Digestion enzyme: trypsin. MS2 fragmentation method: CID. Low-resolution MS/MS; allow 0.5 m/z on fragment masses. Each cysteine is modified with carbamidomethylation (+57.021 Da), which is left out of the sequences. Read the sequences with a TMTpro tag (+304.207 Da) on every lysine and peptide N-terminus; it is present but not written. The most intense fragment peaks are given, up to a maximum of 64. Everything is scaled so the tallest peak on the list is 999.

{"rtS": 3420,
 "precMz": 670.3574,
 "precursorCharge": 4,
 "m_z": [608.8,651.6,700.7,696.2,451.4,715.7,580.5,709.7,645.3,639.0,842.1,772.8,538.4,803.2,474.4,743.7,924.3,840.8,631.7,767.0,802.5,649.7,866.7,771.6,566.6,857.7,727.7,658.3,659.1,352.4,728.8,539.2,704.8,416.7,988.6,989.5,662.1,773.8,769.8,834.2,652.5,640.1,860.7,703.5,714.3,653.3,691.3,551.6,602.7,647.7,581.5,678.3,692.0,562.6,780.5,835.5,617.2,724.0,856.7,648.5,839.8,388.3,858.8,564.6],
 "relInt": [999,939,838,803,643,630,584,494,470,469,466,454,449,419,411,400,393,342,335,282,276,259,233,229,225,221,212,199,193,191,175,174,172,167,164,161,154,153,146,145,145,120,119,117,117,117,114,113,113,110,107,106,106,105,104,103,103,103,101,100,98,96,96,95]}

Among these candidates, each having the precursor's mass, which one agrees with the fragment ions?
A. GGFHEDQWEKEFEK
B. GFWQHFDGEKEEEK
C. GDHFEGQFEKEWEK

Best fit: A

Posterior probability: 99%
Matched peaks: b10+++ = 608.8 | b11+++ = 651.6 | b12+++ = 700.7 | b9++ = 696.2 | y1 = 451.4 | y2 = 580.5 | a3 or b7++ = 538.4 | b6++ = 474.4 | b13+++ = 743.7 | y9++ = 924.3 | b8++ = 631.7 | y7++ = 802.5 | y8++ = 866.7 | b3 = 566.6 | y3 = 727.7 | b4++ = 352.4 | y10++ = 988.6 | b4 = 703.5 | y2 13C = 581.5 | y4 = 856.7